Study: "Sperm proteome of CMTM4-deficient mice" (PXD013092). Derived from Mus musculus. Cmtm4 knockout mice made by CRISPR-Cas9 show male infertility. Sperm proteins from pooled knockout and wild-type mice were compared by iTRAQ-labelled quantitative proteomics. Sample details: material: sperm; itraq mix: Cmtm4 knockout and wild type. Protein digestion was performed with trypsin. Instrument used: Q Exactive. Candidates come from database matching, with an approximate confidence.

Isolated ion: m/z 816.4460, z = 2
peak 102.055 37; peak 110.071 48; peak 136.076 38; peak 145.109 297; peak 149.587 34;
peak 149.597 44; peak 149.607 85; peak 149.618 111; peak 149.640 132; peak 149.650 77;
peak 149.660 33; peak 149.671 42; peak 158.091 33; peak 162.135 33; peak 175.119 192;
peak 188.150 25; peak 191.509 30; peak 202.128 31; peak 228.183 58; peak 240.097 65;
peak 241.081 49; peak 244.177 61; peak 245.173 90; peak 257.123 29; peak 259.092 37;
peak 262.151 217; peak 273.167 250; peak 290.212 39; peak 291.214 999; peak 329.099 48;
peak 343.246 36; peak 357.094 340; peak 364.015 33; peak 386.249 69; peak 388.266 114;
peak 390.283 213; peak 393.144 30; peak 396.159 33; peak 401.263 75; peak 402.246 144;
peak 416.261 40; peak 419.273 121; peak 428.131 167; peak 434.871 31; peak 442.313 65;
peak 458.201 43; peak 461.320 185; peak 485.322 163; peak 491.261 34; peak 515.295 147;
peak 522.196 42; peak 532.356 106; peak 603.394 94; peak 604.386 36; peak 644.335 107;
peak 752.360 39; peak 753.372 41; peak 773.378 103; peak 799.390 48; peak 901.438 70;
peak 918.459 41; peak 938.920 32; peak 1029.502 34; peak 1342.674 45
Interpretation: (itraq4)-QLEEEQQALQK(itraq4)
Certainty: 0.99
Modifications: an iTRAQ 4-plex tag on the N-terminus and an iTRAQ 4-plex tag on K11 | Formula: C64[13C]6H118N18[15N]2O24 | Monoisotopic mass: 1630.8770 Da | Intensity explained: 44% | Cleavages seen: 10 of 10 | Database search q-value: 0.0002 | Protein: Tropomyosin beta chain (Tpm2, P58774) | Protein's organism: Mus musculus
Matched peaks:
- 102.055: Imm-E
- 145.109: tag ion
- 245.173: a1
- 273.167: b1
- 291.214: y1
- 386.249: b2
- 401.263: y2-18
- 402.246: y2-17
- 419.273: y2
- 515.295: b3
- 532.356: y3
- 603.394: y4
- 644.335: b4
- 773.378: b5
- 901.438: b6
- 1029.502: b7